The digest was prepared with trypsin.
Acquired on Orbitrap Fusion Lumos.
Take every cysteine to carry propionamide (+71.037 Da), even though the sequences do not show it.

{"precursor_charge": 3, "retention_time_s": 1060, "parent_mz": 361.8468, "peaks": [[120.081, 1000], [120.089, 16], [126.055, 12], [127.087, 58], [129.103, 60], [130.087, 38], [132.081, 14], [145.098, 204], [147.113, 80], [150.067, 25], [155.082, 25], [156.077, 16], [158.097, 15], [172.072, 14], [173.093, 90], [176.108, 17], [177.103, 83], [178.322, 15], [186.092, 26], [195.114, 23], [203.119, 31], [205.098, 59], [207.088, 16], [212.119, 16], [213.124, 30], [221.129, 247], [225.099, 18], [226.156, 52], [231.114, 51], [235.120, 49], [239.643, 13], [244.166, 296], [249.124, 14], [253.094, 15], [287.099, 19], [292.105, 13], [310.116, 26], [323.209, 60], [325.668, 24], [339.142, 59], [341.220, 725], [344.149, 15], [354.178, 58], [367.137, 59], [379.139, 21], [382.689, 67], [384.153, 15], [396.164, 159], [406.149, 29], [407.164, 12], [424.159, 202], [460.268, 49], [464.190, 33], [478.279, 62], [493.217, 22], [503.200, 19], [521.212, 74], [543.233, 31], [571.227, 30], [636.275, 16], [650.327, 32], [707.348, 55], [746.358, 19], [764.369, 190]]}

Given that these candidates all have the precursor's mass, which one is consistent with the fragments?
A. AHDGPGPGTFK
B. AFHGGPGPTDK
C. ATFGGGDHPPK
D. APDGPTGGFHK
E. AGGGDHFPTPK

The answer is C.

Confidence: high
Ion assignments: imm(F) 120.081 | y1-H2O+ 129.103 | y1-NH3+ 130.087 | a2+ 145.098 | y1+ 147.113 | b2-H2O+ 155.082 | int. GGG 172.072 | b2+ 173.093 | int. FG-CO 177.103 | int. PP 195.114 | int. FG 205.098 | int. TF-CO 221.129 | int. DH-CO 225.099 | y2-H2O+ 226.156 | int. TF-H2O 231.114 | int. HP 235.120 | y4++ 239.643 | y2+ 244.166 | int. TF 249.124 | int. DH 253.094 | int. GGGD 287.099 | int. GDH 310.116 | y3-H2O+ 323.209 | y6++ 325.668 | y3+ 341.220 | y7++ 354.178 | int. GGDH 367.137 | y8++ 382.689 | y4-H2O+ 460.268 | y4+ 478.279 | y6+ 650.327 | y7+ 707.348 | y8-H2O+ 746.358 | y8+ 764.369